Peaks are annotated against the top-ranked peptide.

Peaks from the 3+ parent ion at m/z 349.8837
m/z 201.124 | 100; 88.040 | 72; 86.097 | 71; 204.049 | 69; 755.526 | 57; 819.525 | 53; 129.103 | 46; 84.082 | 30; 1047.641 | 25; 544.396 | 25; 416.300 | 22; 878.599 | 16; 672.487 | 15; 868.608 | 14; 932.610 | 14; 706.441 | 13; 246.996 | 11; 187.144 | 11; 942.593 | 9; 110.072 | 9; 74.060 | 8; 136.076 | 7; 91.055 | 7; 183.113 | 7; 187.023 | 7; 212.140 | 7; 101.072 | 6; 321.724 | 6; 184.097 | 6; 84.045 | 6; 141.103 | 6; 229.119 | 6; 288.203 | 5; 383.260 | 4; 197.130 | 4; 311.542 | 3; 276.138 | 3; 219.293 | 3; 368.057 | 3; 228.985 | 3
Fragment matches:
288.203  y2+ +RI
416.300  y3+ +K
544.396  y4+ +K
672.487  y5+ +K
819.525  y6+ +M(ox)
932.610  y7+ +L
311.542  y7+++
229.119  b2+ +DL
755.526  y6-CH4SO+
868.608  y7-CH4SO+
88.040  a1+
201.124  a2+
1047.641  precursor+
276.138  M(ox)K internal
84.082  immonium K-NH3
86.097  immonium L/I
Best match: DLM(ox)KKKRI (prob. 99%)
Molecular formula: C45H86N14O12S
Monoisotopic mass: 1046.6270 Da
Error: +2.1 ppm
Share of listed intensity explained: 65%
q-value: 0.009
Protein: Structural maintenance of chromosomes protein 2 (SMC2, O95347)
Position in protein: 1000-1007
Organism: Homo sapiens
Observed mass: 1046.629 Da
Residues the ladder does not order: R7-I8

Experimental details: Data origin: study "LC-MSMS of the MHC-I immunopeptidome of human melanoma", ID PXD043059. The biological material was derived from Homo sapiens. Conditions of this sample: extract: MHC class I immunoprecipitated peptides. Prep note: protease digestion skipped. For these measurements the instrument was orbitrap.